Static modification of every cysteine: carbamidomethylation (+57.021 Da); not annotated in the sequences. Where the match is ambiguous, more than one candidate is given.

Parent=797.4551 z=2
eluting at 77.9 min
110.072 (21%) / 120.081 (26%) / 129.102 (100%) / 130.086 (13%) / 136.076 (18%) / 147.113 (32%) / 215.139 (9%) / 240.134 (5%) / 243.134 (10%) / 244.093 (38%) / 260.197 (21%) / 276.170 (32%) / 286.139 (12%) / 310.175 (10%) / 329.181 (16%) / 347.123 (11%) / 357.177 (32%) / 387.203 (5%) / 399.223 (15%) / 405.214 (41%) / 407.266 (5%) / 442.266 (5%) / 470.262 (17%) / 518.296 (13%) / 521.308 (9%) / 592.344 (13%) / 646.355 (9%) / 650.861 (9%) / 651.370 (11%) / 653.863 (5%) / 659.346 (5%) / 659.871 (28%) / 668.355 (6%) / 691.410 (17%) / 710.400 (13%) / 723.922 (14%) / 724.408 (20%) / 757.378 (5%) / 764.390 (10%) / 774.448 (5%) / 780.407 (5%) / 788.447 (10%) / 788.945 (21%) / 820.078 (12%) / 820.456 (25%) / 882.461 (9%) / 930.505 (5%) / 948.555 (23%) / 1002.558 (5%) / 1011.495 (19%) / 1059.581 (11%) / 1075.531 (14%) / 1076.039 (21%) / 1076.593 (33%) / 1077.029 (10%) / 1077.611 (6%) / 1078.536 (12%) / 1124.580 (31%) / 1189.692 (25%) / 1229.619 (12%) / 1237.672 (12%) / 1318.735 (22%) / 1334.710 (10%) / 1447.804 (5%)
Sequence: FKEIQKEVANFLK
Confidence: 0.99
Molecular formula: C75H120N18O20 | Calculated monoisotopic mass: 1592.8926 Da | Mass error: +1.9 ppm | Backbone bonds with an ion: 12 of 12 | Observed mass: 1592.896 Da
Assignments: 147.113 [y1 +K]; 260.197 [y2 +L]; 407.266 [y3 +F]; 521.308 [y4 +N]; 592.344 [y5 +A]; 691.410 [y6 +V]; 820.456 [y7 +E]; 948.555 [y8 +K]; 1189.692 [y10 +IQ]; 1318.735 [y11 +E]; 659.871 [y11++]; 723.922 [y12++ +K]; 276.170 [b2 +FK]; 405.214 [b3 +E]; 518.296 [b4 +I]; 646.355 [b5 +Q]; 774.448 [b6 +K]; 1002.558 [b8 +EV]; 1334.710 [b11 +ANF]; 1447.804 [b12 +L]; 724.408 [b12++]; 129.102 [y1-H2O]; 130.086 [y1-NH3]; 1059.581 [y9-NH3]; 650.861 [y11-H2O++]; 387.203 [b3-H2O]; 659.346 [b11-NH3++]; 788.447 [prec-H2O++]; 788.945 [prec-NH3++]; 215.139 [EI-CO internal]; 243.134 [EI internal]; 120.081 [F immonium]

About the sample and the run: organism=Nematostella vectensis. Proteolytic enzyme: trypsin. The fragmentation method was HCD, and the measurements were made on Q Exactive.